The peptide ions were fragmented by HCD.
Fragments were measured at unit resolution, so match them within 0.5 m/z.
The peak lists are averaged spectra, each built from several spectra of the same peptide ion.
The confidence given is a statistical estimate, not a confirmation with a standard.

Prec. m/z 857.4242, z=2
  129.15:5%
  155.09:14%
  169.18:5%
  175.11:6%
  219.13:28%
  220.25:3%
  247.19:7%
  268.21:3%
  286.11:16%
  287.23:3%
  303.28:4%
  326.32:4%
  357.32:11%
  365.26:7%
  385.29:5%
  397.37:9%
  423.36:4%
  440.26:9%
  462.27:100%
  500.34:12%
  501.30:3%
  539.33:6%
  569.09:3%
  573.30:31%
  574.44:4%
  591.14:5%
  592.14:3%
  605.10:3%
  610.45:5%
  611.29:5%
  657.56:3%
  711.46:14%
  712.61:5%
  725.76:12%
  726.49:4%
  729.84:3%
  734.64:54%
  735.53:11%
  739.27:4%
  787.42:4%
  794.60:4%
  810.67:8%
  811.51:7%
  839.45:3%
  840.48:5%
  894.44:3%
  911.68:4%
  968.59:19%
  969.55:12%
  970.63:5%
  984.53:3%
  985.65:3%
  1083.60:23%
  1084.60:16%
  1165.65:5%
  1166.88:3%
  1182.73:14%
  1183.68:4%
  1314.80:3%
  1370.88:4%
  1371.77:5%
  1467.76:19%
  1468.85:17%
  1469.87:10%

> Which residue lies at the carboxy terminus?
Arginine, R.

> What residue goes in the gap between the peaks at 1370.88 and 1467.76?
The step is 96.88; proline (P) has residue mass 97.05 and matches it.

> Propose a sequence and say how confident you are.
#1 M(+15.99)VPGMVDGTVTAVHQR (firm, 99%)

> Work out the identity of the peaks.
y1	175.11
y2	303.28
y3	440.26
y4	539.33
y5	610.45
y6	711.46
y7	810.67
y8	911.68
y9	968.59
y10	1083.60
y11	1182.73
y12^2	657.56
y13	1370.88
y14	1467.76
y14^2	734.64
b2	247.19
y2-NH3	286.11
y3-NH3	423.36
y8-NH3	894.44
y11-NH3	1165.65
b3-H2O	326.32
a2	219.13
y6 iso1	712.61
y9 iso1	969.55
y10 iso1	1084.60
y11 iso1	1183.68
y14 iso1	1468.85

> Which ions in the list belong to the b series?
b2.